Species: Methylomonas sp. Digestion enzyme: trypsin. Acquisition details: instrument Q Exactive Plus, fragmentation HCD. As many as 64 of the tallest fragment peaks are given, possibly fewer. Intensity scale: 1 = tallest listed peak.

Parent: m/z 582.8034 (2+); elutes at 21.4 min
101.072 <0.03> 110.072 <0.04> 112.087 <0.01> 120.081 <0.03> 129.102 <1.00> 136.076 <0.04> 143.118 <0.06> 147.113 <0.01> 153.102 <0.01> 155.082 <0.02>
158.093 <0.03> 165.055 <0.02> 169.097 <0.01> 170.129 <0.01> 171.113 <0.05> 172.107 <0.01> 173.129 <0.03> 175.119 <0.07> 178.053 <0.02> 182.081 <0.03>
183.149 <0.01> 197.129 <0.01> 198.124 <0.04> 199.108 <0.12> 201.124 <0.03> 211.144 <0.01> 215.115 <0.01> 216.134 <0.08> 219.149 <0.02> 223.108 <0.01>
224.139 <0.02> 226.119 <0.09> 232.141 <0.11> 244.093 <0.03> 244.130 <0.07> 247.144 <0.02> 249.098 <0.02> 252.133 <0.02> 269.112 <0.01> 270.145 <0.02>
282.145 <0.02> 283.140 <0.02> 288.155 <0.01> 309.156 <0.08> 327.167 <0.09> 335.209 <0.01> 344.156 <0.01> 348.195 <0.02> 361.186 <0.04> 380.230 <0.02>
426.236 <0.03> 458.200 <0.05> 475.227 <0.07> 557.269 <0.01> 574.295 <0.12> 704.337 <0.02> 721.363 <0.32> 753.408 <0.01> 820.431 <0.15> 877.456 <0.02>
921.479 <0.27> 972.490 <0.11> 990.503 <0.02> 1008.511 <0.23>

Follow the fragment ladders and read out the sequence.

The neutral mass of the precursor (m/z 582.8034, 2+) is 1163.592 Da.

The y series is read from the C-terminus and starts from water plus a proton (19.018):
y1 175.119: +156.101 = R
y2 232.141: +57.022 = G
y3 361.186: +129.045 = E
y4 475.227: +114.041 = N
y5 574.295: +99.068 = V
y6 721.363: +147.068 = F
y7 820.431: +99.068 = V
y8 921.479: +101.048 = T
y9 1008.511: +87.032 = S
How far from the last y ion to MH+? 156.09 = V with the terminal +57.02

The matched peptide is [Carbamidomethyl]-VSTVFVNEGR, calculated mass 1163.593 Da.

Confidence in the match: 90%
Matched peaks: 112.087 Imm-R-NH3 | 120.081 Imm-F | 129.102 a1 | 158.093 y1-NH3 | 173.129 internal TV-CO | 175.119 y1 | 201.124 internal TV | 215.115 y2-NH3 | 216.134 a2 | 219.149 internal VF-CO | 226.119 b2-H2O | 232.141 y2 | 244.093 internal NE | 244.130 b2 | 247.144 internal VF | 270.145 internal STV-H2O | 288.155 internal STV | 327.167 b3-H2O | 344.156 y3-NH3 | 361.186 y3 | 426.236 b4-H2O | 458.200 y4-NH3 | 475.227 y4 | 557.269 y5-NH3 | 574.295 y5 | 704.337 y6-NH3 | 721.363 y6 | 820.431 y7 | 921.479 y8 | 1008.511 y9